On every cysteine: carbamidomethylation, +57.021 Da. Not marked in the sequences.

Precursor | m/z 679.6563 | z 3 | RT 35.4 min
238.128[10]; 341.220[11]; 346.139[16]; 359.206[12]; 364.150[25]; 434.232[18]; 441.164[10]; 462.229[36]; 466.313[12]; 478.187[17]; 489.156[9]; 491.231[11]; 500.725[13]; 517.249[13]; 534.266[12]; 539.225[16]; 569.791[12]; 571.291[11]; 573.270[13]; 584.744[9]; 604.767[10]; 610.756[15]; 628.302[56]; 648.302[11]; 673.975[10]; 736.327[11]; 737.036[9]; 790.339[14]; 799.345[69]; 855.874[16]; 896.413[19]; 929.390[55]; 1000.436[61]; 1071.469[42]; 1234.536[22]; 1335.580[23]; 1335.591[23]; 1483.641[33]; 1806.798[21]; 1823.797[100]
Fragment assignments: 346.139 = DFT-18 internal, 364.150 = DFT internal, 434.232 = y4, 500.725 = y10^2+, 571.291 = y5, 628.302 = y6, 673.975 = p-17^3+, 790.339 = y15-18^2+, 799.345 = y15^2+, 855.874 = y16^2+, 929.390 = y9, 1000.436 = y10, 1071.469 = y11, 1234.536 = y12, 1335.580 = y13, 1806.798 = y18-18
Proposed sequence: LVGGIDFTYAAEGDGHEASK (confident, 99%)
Mods: none | Calculated monoisotopic mass: 2035.9487 Da | Precursor mass error: -0.8 ppm | Intensity explained: 52% | Backbone bonds with an ion: 10 of 19 | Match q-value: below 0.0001 | Protein: Zinc-dependent metalloprotease, MMP subfamily 2 (CCNA_03467, A0A0H3CF07) | Location: 597-616 | Species: Caulobacter vibrioides

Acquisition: The sample under study is from Caulobacter vibrioides NA1000. Recorded for this sample: strain: NA1000; material: whole cells. Proteins were subjected to digestion with trypsin. Instrument for these spectra: timsTOF Pro.